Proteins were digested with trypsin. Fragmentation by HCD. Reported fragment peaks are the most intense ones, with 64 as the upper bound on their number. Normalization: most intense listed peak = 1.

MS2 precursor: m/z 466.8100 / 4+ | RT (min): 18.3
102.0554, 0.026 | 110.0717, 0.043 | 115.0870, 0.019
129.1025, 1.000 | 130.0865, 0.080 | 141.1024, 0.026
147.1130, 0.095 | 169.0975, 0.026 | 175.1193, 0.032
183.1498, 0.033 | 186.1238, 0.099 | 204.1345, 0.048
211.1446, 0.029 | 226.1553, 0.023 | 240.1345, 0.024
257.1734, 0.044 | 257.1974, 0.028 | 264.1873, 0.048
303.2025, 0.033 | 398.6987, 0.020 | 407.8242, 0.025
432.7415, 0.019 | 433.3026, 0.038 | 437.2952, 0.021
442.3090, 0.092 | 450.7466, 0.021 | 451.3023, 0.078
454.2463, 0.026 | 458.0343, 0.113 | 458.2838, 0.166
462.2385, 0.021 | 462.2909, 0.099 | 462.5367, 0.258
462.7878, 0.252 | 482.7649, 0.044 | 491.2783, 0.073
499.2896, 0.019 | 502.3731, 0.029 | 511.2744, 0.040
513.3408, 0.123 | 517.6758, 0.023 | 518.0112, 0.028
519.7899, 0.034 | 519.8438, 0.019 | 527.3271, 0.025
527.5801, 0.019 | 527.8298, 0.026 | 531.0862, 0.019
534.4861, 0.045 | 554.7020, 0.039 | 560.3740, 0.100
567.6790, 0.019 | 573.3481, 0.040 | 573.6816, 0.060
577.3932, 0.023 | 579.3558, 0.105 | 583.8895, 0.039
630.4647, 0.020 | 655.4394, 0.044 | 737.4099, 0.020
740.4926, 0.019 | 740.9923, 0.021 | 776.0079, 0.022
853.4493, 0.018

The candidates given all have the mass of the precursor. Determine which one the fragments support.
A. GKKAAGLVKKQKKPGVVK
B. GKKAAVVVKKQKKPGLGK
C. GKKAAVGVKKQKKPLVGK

Chosen: C (GKKAAVGVKKQKKPLVGK). Matched b and y fragment ions: 7 for A, 9 for B and 14 for C.

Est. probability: 99%
Annotation: 147.1130: y1 | 204.1345: y2 | 303.2025: y3 | 513.3408: y5 | 257.1734: y5²⁺ | 577.3932: y10²⁺ | 655.4394: y12²⁺ | 437.2952: y12³⁺ | 740.4926: y14²⁺ | 776.0079: y15²⁺ | 517.6758: y15³⁺ | 560.3740: y16³⁺ | 186.1238: b2 | 451.3023: b13³⁺ | 129.1025: y1-H2O | 130.0865: y1-NH3 | 169.0975: b2-NH3 | 518.0112: y15³⁺ 13C | 740.9923: y14²⁺ 13C